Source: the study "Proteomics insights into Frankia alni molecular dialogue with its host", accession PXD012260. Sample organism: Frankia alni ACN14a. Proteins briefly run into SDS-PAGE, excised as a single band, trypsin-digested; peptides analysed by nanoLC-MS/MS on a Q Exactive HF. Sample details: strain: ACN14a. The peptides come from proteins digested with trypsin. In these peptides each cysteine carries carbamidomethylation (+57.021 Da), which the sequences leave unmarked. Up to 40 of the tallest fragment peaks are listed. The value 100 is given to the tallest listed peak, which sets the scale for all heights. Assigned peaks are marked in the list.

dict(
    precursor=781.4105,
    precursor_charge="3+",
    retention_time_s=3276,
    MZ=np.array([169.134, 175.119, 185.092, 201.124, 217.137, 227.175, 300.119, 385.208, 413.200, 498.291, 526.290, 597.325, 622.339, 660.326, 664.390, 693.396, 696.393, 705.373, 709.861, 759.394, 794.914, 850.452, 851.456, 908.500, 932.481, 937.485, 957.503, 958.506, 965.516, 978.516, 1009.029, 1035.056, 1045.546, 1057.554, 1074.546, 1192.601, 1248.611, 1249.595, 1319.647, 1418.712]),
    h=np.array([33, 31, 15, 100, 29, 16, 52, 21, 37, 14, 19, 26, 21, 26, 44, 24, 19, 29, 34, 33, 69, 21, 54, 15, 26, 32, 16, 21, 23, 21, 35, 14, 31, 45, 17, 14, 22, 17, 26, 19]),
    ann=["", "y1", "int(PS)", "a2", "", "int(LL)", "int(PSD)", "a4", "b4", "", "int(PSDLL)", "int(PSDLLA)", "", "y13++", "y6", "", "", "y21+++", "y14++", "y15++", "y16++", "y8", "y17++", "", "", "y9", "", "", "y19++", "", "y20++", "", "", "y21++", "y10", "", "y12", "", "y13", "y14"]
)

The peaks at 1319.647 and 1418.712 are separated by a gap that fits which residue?
Gap of 99.065 observed, consistent with residue mass 99.068 for valine (V).

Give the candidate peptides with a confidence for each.
DIPSDLLAVVASSHSGEPAHLAR (0.99)